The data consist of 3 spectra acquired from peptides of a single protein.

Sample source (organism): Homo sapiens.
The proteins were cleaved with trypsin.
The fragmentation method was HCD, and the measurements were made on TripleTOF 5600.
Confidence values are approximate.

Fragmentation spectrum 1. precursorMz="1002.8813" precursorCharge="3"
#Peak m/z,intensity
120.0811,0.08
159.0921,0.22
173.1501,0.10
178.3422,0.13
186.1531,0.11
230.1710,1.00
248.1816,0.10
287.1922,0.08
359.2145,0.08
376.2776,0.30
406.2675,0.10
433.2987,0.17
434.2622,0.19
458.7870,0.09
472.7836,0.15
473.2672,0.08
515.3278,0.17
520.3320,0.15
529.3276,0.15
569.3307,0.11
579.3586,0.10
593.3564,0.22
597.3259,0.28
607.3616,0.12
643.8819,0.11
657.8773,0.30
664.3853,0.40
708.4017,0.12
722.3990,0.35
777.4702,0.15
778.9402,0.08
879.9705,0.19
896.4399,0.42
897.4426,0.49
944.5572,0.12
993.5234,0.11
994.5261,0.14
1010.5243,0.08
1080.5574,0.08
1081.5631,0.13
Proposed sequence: [+229.1629]-ENK[+229.1629]NLQEEISDLTEQLGSSGK[+229.1629]
Estimated confidence: high
Fragment assignments: 230.1710: intact tag, 359.2145: b1, 376.2776: y1, 433.2987: y2, 472.7836: b4 2+, 520.3320: y3, 529.3276: b5 2+, 593.3564: b6 2+, 607.3616: y4, 657.8773: b7 2+, 664.3853: y5, 722.3990: b8 2+, 777.4702: y6, 778.9402: b9 2+, 879.9705: b11 2+, 944.5572: b4, 1080.5574: y18-NH3 2+

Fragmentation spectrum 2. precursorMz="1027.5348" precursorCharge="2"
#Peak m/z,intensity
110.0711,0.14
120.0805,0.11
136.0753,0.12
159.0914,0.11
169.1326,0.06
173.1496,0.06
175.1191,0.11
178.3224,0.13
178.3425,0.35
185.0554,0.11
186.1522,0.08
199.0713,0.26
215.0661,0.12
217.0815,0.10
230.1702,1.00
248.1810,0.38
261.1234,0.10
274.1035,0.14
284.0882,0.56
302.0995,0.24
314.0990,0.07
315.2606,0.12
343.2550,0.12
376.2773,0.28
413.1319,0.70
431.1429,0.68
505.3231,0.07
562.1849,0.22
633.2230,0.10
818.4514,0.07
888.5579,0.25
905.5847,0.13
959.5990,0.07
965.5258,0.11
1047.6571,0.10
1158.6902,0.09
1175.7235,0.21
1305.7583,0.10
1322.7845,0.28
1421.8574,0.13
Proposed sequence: [+42.0106]-GDSEMAVFGAAAPYLRK[+229.1629]
Estimated confidence: high
Fragment assignments: 120.0805: imm. F, 136.0753: imm. Y, 199.0713: internal-SE-H2O, 215.0661: b2, 217.0815: internal-SE, 230.1702: intact tag, 261.1234: internal-PY, 274.1035: a3, 284.0882: b3-H2O, 302.0995: b3, 376.2773: y1, 413.1319: b4-H2O, 431.1429: b4, 562.1849: b5, 633.2230: b6, 888.5579: y5-NH3, 905.5847: y5, 959.5990: y6-NH3, 1047.6571: y7, 1158.6902: y9-NH3, 1175.7235: y9, 1305.7583: y10-NH3, 1322.7845: y10, 1421.8574: y11

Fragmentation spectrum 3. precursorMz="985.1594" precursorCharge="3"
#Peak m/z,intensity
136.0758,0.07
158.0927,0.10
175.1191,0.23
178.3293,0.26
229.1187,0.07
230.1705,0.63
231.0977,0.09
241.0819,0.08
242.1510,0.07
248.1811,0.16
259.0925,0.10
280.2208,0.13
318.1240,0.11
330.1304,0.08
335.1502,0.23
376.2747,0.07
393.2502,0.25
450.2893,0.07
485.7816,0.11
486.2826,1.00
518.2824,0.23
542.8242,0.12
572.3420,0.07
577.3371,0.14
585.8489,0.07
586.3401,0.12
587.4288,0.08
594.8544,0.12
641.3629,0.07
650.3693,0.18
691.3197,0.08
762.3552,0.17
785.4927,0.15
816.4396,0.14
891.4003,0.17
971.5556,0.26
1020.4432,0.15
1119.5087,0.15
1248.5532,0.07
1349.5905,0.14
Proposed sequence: [+229.1629]-K[+229.1629]M[+15.9949]DADLSQLQTEVEEAVQEC[+57.0215]R
Estimated confidence: high
Fragment assignments: 158.0927: y1-NH3, 175.1191: y1, 230.1705: intact tag, 318.1240: y2-NH3, 330.1304: internal-EEA, 335.1502: y2, 518.2824: b5 2+, 587.4288: b1, 691.3197: y5, 762.3552: y6, 785.4927: b3-CH4SO, 891.4003: y7, 971.5556: b5-CH4SO, 1020.4432: y8, 1119.5087: y9, 1248.5532: y10, 1349.5905: y11

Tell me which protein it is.
Myosin-7 (MYH7, P12883).